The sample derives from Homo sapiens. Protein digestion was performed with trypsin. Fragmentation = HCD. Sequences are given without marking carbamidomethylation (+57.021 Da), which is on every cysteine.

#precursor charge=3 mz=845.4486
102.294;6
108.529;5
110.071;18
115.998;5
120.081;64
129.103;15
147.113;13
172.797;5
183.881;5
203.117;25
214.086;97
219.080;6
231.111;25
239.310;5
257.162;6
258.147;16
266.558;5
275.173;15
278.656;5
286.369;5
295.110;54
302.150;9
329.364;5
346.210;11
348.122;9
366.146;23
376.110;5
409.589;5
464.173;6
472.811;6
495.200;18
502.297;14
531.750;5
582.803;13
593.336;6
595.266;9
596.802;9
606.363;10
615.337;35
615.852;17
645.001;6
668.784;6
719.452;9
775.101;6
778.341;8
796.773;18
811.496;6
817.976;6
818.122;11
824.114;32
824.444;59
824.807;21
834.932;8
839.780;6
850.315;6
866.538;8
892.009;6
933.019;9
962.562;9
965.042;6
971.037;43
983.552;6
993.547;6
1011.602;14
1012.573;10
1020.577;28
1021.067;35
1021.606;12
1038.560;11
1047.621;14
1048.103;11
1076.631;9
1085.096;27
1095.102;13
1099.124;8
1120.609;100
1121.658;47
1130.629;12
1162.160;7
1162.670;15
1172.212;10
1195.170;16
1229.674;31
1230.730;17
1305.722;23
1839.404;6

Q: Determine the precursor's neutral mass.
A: A neutral mass of 2533.324 Da follows from (m/z − 1.00728) × 3.

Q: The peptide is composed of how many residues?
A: The peptide has 22 residues.

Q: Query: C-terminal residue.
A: That is lysine (K).

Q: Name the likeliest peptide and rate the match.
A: FM[Oxidation]AEVGTNRGLLPEHFLFLAQK
How sure: 0.99

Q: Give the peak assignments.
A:
110.07 immonium H
120.08 immonium F
129.10 y1-H2O
147.11 y1
231.11 b2-CH4SO
257.16 y2-H2O
258.15 y2-NH3
275.17 y2
295.11 b2
302.15 b3-CH4SO
346.21 y3
348.12 internal-M[Oxidation]AE
366.15 b3
495.20 b4
502.30 y8^2
596.80 b11^2
606.36 y5
615.34 y10^2
719.45 y6
824.11 precursor-CH4SO^3
824.44 precursor-CH4SO^3 iso1
839.78 precursor-NH3^3
892.01 y15^2
971.04 y17^2
1020.58 y18^2
1085.10 y19^2
1120.61 y20^2
1229.67 y10

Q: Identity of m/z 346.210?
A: m/z 346.210 is identified as y3, representing the last 3 residues (AQK), charge 1+.

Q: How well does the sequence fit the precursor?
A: Since the calculated m/z is 845.4457, the error works out to +3.5 ppm.

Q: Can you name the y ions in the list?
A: y1, y2, y3, y5, y6, y8, y10, y15, y17, y18, y19 and y20.